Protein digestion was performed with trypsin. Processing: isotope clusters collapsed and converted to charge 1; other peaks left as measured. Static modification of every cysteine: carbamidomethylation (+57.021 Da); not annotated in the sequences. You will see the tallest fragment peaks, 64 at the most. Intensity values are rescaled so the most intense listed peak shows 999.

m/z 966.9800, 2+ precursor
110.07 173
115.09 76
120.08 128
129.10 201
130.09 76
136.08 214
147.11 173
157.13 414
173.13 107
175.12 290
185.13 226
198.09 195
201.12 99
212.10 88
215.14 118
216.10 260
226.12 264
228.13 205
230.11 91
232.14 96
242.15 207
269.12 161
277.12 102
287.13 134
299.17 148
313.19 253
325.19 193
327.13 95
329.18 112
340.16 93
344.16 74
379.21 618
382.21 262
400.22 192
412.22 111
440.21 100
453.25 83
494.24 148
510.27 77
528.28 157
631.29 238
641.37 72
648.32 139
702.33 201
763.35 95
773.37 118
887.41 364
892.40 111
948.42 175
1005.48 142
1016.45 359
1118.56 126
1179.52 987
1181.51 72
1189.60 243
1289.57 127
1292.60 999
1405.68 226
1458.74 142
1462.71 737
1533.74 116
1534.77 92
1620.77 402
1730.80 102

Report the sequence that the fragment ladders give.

The neutral mass is 1931.945 Da for the 2+ precursor at m/z 966.9800.

y ions: C-terminus first, starting mass water plus a proton (19.018):
y1 175.12: +156.10 = R
y2 232.14: +57.02 = G
y3 379.21: +147.07 = F
y4 494.24: +115.03 = D
y5 631.29: +137.05 = H
y6 702.33: +71.04 = A
y7 773.37: +71.04 = A
y8 887.41: +114.04 = N
y9 1016.45: +129.04 = E
y10 1179.52: +163.07 = Y
y11 1292.60: +113.08 = L/I
y12 1405.68: +113.08 = L/I
y13 1462.71: +57.03 = G
y14 1533.74: +71.03 = A
y15 1620.77: +87.03 = S
Subtracting the last y ion from MH+: 312.18 = a gap consistent with R + R

b ions in order from the N-terminus, measured from a proton (1.007):
b2 185.13: +184.12 = a gap, perhaps A + L/I
b3 313.19: +128.06 = Q
b4 400.22: +87.03 = S
b? 528.28: +128.06 = a gap, perhaps Q, or A + G
b? 641.37: +113.09 = L/I

The steps fix <gap 184.12>QSAGLLYENAAHDFGR, where a mass stands for residues that they leave open. Mass does not tell L from I, so L stands for either.

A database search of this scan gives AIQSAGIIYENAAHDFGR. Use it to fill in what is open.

184.12: AI, 184.121 by calculation
Peptide mass: 1931.949 Da (calculated).

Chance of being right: 99%
Fragment annotation:
  110.07 immonium H
  120.08 immonium F
  136.08 immonium Y
  157.13 a(2)
  175.12 y(1)
  185.13 b(2)
  198.09 int(QS-H2O)
  216.10 int(QS)
  232.14 y(2)
  242.15 int(IQ)
  269.12 int(QSA-H2O)
  287.13 int(QSA)
  313.19 b(3)
  329.18 int(IQS)
  344.16 int(QSAG)
  379.21 y(3)
  382.21 b(4)-H2O
  400.22 b(4)
  453.25 b(5)-H2O
  494.24 y(4)
  510.27 b(6)-H2O
  528.28 b(6)
  631.29 y(5)
  641.37 b(7)
  702.33 y(6)
  773.37 y(7)
  887.41 y(8)
  1016.45 y(9)
  1179.52 y(10)
  1292.60 y(11)
  1405.68 y(12)
  1462.71 y(13)
  1533.74 y(14)
  1620.77 y(15)